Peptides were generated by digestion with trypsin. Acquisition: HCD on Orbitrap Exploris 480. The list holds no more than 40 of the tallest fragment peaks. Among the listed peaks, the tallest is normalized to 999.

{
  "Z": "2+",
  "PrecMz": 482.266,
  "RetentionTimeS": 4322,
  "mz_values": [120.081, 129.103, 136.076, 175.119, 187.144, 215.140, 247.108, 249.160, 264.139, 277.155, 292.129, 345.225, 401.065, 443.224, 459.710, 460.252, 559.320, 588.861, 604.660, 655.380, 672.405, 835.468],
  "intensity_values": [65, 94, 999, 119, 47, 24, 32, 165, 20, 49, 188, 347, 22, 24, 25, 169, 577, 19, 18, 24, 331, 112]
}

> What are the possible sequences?
* GAYIVDGLR, probability 0.99

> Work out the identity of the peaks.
{"136.076": "imm. Y", "175.119": "y1", "249.160": "int YI-CO", "277.155": "int YI", "292.129": "b3", "345.225": "y3", "443.224": "y4-NH3", "460.252": "y4", "559.320": "y5", "655.380": "y6-NH3", "672.405": "y6", "835.468": "y7"}